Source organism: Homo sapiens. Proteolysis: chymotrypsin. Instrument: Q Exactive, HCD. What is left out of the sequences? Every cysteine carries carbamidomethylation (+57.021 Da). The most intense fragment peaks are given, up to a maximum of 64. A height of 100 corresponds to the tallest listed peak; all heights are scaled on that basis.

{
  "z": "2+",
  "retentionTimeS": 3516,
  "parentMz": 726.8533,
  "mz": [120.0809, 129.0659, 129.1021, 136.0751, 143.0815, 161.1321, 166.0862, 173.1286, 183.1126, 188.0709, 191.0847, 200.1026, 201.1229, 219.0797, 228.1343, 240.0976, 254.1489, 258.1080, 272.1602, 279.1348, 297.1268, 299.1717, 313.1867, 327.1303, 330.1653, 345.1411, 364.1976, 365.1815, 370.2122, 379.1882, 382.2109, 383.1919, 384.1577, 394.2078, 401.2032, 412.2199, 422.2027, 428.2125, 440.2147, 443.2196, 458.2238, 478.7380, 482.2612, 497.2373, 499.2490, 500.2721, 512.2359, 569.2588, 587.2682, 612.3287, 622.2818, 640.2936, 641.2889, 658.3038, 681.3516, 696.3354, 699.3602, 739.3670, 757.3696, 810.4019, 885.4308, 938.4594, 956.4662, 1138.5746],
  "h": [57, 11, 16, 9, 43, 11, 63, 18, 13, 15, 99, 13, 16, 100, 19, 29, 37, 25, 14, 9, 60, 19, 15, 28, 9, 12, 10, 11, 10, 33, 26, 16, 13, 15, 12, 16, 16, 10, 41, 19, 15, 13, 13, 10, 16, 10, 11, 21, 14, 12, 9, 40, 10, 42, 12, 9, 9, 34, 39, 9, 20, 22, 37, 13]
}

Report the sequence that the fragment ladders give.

The precursor appears at m/z 726.8533 with charge 2+; its neutral mass is 1451.692 Da.

Here is the y series, read from the C-terminus and starting from water plus a proton (19.018):
y1 166.0862: +147.0684 = F
y2 297.1268: +131.0406 = M
y3 384.1577: +87.0309 = S
y4 497.2373: +113.0796 = L/I
y6 696.3354: +199.0981 = maybe A + Q; order not shown
Remainder from the last y ion to MH+: 756.36 = an unassigned stretch

The b-ion series, read from the N-terminus, with a start of 1.007 (one proton):
b2 258.1080: +257.1007 = maybe A + W, or C(+57.02) + P, or E + Q; order not shown
b3 345.1411: +87.0331 = S
b4 458.2238: +113.0827 = L/I
b5 587.2682: +129.0444 = E
b6 658.3038: +71.0356 = A
b7 757.3696: +99.0658 = V
b8 885.4308: +128.0612 = Q
b9 956.4662: +71.0354 = A

Partial sequence: [257.1007 Da]SLEAVQALSMF. Mass does not tell L from I, so L stands for either.

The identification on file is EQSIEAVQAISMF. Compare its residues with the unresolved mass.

257.1007 = EQ (calculated 257.101)
Peptide mass: 1451.697 Da (calculated).

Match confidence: very strong
Fragment assignments:
- imm. F, 120.08
- y(1), 166.09
- internal-SI-CO, 173.13
- internal-SI-H2O, 183.11
- internal-SM-CO, 191.08
- internal-QA, 200.10
- internal-SI, 201.12
- internal-SM, 219.08
- internal-VQ, 228.13
- b(2)-H2O, 240.10
- internal-AIS-H2O, 254.15
- b(2), 258.11
- internal-AIS, 272.16
- y(2), 297.13
- internal-AVQ, 299.17
- internal-QAI, 313.19
- b(3)-H2O, 327.13
- internal-SIE, 330.17
- b(3), 345.14
- y(3), 384.16
- internal-SIEA, 401.20
- internal-EAVQ, 428.21
- b(4)-H2O, 440.21
- b(4), 458.22
- y(4), 497.24
- b(5)-H2O, 569.26
- b(5), 587.27
- b(6)-H2O, 640.29
- b(6), 658.30
- y(6), 696.34
- b(7)-H2O, 739.37
- b(7), 757.37
- b(8), 885.43
- b(9)-H2O, 938.46
- b(9), 956.47
- b(11)-H2O, 1138.57